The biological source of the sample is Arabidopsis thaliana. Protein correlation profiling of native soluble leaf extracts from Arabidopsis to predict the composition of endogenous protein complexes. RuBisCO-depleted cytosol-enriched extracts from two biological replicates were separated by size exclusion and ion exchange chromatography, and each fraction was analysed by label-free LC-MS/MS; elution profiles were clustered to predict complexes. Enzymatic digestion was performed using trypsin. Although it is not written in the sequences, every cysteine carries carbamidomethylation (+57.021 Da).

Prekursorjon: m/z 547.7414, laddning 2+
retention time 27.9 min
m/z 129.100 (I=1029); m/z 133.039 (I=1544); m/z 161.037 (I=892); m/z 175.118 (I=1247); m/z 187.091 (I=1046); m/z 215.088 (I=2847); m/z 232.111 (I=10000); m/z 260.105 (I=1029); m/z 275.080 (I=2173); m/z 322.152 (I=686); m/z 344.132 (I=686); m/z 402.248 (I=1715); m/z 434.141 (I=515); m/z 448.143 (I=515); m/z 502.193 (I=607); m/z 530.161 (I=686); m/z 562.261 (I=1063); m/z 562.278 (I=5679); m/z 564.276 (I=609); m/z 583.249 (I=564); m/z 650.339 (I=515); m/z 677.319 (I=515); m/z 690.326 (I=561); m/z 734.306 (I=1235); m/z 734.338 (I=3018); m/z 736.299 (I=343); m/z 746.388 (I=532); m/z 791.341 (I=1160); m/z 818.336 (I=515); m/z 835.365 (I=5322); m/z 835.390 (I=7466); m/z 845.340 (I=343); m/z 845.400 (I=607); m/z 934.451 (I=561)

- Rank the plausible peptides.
  CVTGDCGGLR
Chance of being right: 99%
Alternative assignments: nothing close

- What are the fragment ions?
  232.111,a2+
562.278,y5+
835.365,y8+
734.338,y7+
275.080,internal CGG
402.248,y4+
175.118,y1+
260.105,b2+
934.451,y9+
818.336,y8-NH3+